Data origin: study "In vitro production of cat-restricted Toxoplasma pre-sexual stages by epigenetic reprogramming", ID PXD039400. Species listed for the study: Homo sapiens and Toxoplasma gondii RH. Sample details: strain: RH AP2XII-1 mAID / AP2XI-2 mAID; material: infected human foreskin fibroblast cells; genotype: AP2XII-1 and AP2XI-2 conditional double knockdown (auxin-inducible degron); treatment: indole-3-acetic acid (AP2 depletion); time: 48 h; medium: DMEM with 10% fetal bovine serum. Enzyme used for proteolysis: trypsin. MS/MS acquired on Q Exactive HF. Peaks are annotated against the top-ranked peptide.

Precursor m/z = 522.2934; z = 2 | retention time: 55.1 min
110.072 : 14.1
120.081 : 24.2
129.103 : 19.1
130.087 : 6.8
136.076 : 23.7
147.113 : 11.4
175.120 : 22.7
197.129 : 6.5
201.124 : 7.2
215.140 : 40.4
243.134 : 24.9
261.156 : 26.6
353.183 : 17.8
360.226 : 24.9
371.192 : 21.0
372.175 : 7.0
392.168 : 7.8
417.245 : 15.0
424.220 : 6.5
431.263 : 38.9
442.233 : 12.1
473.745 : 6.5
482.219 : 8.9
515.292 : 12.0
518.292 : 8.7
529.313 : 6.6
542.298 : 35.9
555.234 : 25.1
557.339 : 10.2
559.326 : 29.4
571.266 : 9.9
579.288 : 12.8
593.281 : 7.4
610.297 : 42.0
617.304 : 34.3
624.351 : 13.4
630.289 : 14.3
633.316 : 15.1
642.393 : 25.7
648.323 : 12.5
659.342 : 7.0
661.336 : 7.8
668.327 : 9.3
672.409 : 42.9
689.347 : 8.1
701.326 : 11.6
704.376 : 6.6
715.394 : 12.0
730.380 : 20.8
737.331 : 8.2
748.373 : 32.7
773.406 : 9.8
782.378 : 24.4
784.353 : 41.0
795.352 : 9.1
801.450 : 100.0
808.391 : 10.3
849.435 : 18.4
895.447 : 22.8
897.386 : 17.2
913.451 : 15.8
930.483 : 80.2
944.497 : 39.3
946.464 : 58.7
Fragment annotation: [(147.113, "y1"), (261.156, "y3"), (360.226, "y4"), (431.263, "y5"), (559.326, "y6"), (672.409, "y7"), (801.450, "y8"), (930.483, "y9"), (243.134, "b2"), (372.175, "b3"), (129.103, "y1-H2O"), (130.087, "y1-NH3"), (542.298, "y6-NH3"), (215.140, "a2"), (353.183, "internal ELQ-H2O"), (371.192, "internal ELQ"), (442.233, "internal ELQA")]
Best hit: LEELQAVGGK
Confidence in the match: near certain, 99%
Also possible: none in contention
Formula: C45H78N12O16; Mass error: +6.1 ppm; Share of listed intensity explained: 41%; Backbone bonds with an ion: 8 of 9; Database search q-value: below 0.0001; Neutral mass: 1042.572 Da; Residues whose order the peaks leave open: none